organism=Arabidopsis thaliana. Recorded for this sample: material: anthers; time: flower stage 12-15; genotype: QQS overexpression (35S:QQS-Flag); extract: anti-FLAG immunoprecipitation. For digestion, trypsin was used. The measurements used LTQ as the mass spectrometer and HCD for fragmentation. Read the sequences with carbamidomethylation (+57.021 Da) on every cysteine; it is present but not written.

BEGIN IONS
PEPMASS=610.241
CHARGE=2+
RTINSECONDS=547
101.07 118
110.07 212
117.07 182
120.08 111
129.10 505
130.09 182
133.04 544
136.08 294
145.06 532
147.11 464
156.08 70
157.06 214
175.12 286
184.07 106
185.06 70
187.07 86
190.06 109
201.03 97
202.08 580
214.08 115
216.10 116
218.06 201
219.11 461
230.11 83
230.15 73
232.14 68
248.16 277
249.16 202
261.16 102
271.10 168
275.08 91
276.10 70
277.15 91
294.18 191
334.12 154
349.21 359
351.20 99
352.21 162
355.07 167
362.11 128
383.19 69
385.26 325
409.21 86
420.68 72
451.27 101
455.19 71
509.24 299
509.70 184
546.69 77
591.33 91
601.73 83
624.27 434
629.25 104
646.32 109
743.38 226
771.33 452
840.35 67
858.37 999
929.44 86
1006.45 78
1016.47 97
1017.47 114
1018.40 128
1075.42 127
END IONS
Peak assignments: [(147.11, "y1 +K"), (248.16, "y2 +T"), (349.21, "y3 +T"), (509.24, "y4 +C"), (624.27, "y5 +D"), (771.33, "y6 +F"), (858.37, "y7 +S"), (1018.40, "y8 +C"), (509.70, "y8++"), (1075.42, "y9 +G"), (145.06, "b2 +SG"), (202.08, "b3 +G"), (362.11, "b4 +C"), (129.10, "y1-H2O"), (130.09, "y1-NH3"), (230.15, "y2-H2O"), (840.35, "y7-H2O"), (420.68, "y7-H2O++"), (184.07, "b3-H2O"), (117.07, "a2"), (334.12, "a4"), (190.06, "internal-GC-CO"), (218.06, "internal-GC"), (275.08, "internal-GGC"), (120.08, "immonium F"), (133.04, "immonium C(cam)")]
Hits:
1. SGGCSFDCTTK, very high
Modified residues: only the fixed ones
Formula: C47H74N14O20S2
Monoisotopic mass: 1218.4645 Da
Explained intensity: 58%
Backbone bonds with an ion: 9 of 10
Order taken from the database: S1-G2